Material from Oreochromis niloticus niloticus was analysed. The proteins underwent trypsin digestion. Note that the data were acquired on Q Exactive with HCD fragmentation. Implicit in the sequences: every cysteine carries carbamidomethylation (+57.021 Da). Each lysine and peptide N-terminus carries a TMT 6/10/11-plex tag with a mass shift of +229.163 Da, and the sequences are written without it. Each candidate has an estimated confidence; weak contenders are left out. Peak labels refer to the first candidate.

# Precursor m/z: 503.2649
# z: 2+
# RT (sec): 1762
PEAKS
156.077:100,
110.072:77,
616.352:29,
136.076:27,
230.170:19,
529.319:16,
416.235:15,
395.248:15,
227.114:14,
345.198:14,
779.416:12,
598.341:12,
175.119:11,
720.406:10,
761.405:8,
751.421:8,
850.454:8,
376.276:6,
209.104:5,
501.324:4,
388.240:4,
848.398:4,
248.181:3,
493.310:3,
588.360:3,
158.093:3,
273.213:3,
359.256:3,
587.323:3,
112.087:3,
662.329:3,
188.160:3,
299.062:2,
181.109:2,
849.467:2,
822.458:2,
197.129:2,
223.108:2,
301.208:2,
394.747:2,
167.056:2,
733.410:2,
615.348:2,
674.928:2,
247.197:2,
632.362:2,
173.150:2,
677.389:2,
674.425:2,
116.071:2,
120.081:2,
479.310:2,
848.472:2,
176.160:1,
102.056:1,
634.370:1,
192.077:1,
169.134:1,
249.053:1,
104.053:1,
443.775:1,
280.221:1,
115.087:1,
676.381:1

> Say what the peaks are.
y_1 156.08 | imm H 110.07 | b_4 616.35 | imm Y 136.08 | whole tag 230.17 | b_3 529.32 | b_2 416.24 | y_2 227.11 | b_1 345.20 | b_5 779.42 | b_4-H2O 598.34 | b_5-H2O 761.41 | a_5 751.42 | b_6 850.45 | y_2-H2O 209.10 | a_3 501.32 | a_2 388.24 | a_4 588.36 | a_6 822.46

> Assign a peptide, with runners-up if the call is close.
DAISYAH
Match confidence: near certain
Competing matches: none found

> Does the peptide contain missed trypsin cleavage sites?
No, none.

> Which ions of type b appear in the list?
b1, b2, b3, b4, b5 and b6.